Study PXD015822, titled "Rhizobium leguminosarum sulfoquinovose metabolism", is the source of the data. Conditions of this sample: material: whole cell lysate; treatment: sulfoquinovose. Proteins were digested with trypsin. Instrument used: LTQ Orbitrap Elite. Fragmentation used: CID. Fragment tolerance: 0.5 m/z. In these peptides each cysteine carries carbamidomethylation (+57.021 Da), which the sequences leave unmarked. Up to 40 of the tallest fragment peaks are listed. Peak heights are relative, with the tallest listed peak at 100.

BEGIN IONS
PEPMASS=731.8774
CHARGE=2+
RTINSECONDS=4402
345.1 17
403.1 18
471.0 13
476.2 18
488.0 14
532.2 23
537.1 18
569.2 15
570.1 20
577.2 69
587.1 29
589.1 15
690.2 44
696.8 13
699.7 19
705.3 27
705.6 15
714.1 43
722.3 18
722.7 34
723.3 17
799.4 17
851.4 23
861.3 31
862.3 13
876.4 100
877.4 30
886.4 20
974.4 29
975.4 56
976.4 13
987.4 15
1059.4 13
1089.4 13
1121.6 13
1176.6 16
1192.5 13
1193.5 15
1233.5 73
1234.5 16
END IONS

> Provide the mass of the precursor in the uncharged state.
The calculation (m/z − 1.00728) × 2 returns 1461.740 Da.

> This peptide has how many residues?
Peptide length = 13 residues.

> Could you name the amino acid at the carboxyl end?
Arginine [R].

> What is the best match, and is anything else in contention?
TQGSNVWITMGLR
Reliability: 0.99

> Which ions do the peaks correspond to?
876.4 y(7), 1233.5 y(11), 577.2 y(5), 975.4 y(8), 690.2 y(6), 722.7 precursor-H2O^2, 877.4 y(7) isotope, 587.1 b(6), 570.1 b(6)-NH3, 886.4 b(8), 476.2 y(4), 345.1 y(3), 1234.5 y(11) isotope, 1176.6 y(10), 987.4 b(9), 569.2 b(6)-H2O, 488.0 b(5), 976.4 y(8) isotope, 1089.4 y(9)

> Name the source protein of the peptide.
Pseudouridine synthase (EHI47_22070, A0A444HU38, Rhizobium leguminosarum), residues 220 to 232; it is shared, with other genes numbering 22.

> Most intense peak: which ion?
The peak at m/z 876.4 is y(7): the last 7 residues (WITMGLR), charge 1+.

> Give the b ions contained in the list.
b5, b6, b8 and b9.

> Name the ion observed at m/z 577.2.
m/z 577.2 is y(5): the last 5 residues (TMGLR), charge 1+.